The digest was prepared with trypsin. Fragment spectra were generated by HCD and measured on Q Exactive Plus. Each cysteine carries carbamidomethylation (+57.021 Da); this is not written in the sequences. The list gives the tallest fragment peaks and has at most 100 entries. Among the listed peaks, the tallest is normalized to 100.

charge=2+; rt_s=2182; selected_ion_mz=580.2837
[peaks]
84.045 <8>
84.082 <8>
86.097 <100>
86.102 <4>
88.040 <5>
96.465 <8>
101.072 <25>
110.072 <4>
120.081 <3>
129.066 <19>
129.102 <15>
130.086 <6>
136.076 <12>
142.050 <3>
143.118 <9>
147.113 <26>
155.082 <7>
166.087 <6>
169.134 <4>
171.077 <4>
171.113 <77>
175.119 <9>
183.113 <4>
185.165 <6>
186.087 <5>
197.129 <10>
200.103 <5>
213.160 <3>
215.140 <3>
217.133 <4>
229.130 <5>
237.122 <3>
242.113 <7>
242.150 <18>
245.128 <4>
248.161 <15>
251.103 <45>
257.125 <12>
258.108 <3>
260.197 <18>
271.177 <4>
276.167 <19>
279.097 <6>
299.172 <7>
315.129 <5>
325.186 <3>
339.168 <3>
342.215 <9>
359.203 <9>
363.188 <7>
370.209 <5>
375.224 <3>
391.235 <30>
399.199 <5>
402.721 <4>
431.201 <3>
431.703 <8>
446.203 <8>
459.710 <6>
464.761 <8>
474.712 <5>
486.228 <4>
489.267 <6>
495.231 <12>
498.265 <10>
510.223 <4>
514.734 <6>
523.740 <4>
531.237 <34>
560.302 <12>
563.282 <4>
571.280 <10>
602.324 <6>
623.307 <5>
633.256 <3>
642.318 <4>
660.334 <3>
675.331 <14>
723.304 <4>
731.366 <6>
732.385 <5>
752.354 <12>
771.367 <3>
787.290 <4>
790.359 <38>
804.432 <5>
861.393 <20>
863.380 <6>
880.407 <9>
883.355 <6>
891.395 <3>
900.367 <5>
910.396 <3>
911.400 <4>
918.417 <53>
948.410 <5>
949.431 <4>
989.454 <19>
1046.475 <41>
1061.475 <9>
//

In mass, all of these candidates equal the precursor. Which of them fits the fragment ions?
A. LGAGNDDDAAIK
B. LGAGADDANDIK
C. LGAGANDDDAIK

(B)
Matched b and y ions per candidate: 14 for A, 20 for B and 16 for C.

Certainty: secure, 99%
Peak identities: 84.082: K-NH3 immonium | 86.097: L/I immonium | 88.040: D immonium | 101.072: int. GA-CO | 129.066: int. GA | 129.102: y1-H2O | 130.086: y1-NH3 | 143.118: a2 | 147.113: y1 | 171.113: b2 | 186.087: int. AN | 200.103: int. AGA | 242.150: b3 | 257.125: int. GAGA | 260.197: y2 | 271.177: a4 | 299.172: b4 | 315.129: int. AGAD | 342.215: a5 | 370.209: b5 | 375.224: y3 | 431.201: y8++ | 459.710: y9++ | 486.228: y10-H2O++ | 489.267: y4 | 495.231: y10++ | 514.734: y11-H2O++ | 523.740: y11++ | 560.302: y5 | 571.280: precursor-H2O++ | 675.331: y6 | 790.359: y7 | 861.393: y8 | 900.367: b10 | 918.417: y9 | 989.454: y10 | 1046.475: y11